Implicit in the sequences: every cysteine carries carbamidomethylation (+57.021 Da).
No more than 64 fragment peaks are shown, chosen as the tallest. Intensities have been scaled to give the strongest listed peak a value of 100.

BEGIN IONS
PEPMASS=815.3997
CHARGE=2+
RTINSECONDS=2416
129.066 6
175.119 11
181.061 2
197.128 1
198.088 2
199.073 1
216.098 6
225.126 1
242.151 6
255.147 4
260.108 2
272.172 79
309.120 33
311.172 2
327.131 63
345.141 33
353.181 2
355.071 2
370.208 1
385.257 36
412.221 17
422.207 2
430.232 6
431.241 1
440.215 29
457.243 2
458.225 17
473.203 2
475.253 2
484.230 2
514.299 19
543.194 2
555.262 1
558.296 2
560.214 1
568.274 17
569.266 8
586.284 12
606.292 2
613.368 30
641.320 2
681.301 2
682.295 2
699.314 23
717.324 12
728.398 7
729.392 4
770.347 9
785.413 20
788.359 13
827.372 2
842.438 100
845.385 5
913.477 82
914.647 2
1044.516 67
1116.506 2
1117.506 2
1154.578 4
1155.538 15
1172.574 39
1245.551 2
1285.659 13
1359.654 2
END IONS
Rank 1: ESQIQMAGGDVELPR, 99%
Mods: none | Calculated mass: 1628.7828 Da | Share of listed intensity explained: 88% | Backbone bonds with an ion: 12 of 14 | Protein: Complexin-3 (CPLX3, Q8WVH0) | Protein positions: 89-103 | Protein's organism: Homo sapiens | Measured neutral mass: 1628.785 Da | Order not shown by the fragments: E1-Q3
Peak assignments: 175.119 [y1], 272.172 [y2], 385.257 [y3], 514.299 [y4], 613.368 [y5], 728.398 [y6], 785.413 [y7], 842.438 [y8], 913.477 [y9], 457.243 [y9(2+)], 1044.516 [y10], 1172.574 [y11], 1285.659 [y12], 345.141 [b3], 458.225 [b4], 586.284 [b5], 717.324 [b6], 788.359 [b7], 845.385 [b8], 1116.506 [b11], 1245.551 [b12], 255.147 [y2-NH3], 1155.538 [y11-NH3], 199.073 [b2-H2O], 327.131 [b3-H2O], 440.215 [b4-H2O], 568.274 [b5-H2O], 699.314 [b6-H2O], 770.347 [b7-H2O], 827.372 [b8-H2O], 430.232 [a4], 129.066 [int(AG)], 198.088 [int(SQ-H2O)], 216.098 [int(SQ)], 242.151 [int(QI)], 260.108 [int(QM)], 370.208 [int(QIQ)], 1117.506 [b11 M+1]

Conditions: The sample derives from Homo sapiens. Fragmentation was carried out by HCD.